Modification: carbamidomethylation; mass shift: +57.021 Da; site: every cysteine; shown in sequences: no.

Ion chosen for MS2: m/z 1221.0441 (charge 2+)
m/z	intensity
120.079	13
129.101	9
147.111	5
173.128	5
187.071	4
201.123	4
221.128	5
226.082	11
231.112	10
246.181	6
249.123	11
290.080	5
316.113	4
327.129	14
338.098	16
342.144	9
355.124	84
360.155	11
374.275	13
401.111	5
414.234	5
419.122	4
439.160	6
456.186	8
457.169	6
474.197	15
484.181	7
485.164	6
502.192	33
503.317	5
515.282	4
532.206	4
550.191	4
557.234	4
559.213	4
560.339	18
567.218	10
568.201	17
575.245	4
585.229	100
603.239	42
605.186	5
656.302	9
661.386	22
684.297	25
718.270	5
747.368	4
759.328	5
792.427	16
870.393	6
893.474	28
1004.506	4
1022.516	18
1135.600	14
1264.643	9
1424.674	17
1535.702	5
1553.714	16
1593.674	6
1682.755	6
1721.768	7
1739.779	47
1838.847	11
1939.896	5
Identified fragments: {"147.111": "y1 +K", "246.181": "y2 +V", "374.275": "y3 +K", "503.317": "y4 +E", "560.339": "y5 +G", "661.386": "y6 +T", "792.427": "y7 +M", "893.474": "y8 +T", "1022.516": "y9 +E", "1135.600": "y10 +L", "1264.643": "y11 +E", "1424.674": "y12 +C", "1553.714": "y13 +E", "1682.755": "y14 +E", "1739.779": "y15 +G", "870.393": "y15²⁺", "1838.847": "y16 +V", "1939.896": "y17 +T", "226.082": "b2 +[-17.0265]-QN", "355.124": "b3 +E", "502.192": "b4 +F", "603.239": "b5 +T", "759.328": "b7 +VG", "129.101": "y1-H2O", "1004.506": "y9-H2O", "1535.702": "y13-H2O", "1721.768": "y15-H2O", "338.098": "b3-NH3", "484.181": "b4-H2O", "485.164": "b4-NH3", "585.229": "b5-H2O", "684.297": "b6-H2O", "327.129": "a3", "474.197": "a4", "575.245": "a5", "173.128": "int. TV-CO", "187.071": "int. GE", "201.123": "int. TV", "221.128": "int. FT-CO", "231.112": "int. FT-H2O", "249.123": "int. FT", "290.080": "int. EC", "316.113": "int. GEE", "401.111": "int. EEC-H2O", "414.234": "int. GEKV", "419.122": "int. EEC", "532.206": "int. ECEL", "120.079": "Imm-F"}
Potential peptides:
- [-17.0265]-QNEFTVGEECELETMTGEKVK - 99%
PTMs: cyclisation to pyroglutamate on the N-terminus; Elemental formula: C102H161N25O40S2; Mass error: -1.5 ppm; Share of listed intensity explained: 86%; Bond coverage: 19 of 20; Source protein: Fatty acid-binding protein, liver (FABP1, P07148); Position in protein: 60-80; Protein's organism: Homo sapiens

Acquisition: Material from Homo sapiens was analysed. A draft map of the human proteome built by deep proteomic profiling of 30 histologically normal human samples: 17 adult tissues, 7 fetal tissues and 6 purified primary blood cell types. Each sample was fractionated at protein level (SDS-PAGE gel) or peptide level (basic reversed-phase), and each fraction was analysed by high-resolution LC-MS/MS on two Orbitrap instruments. Sample details: clinical group: histologically normal; time: fetal; material: liver; extract: basic reversed-phase peptide fractionation; method: basic reversed-phase fractionation, LTQ Orbitrap Elite; fraction: 16. For these spectra the fragmentation method was HCD.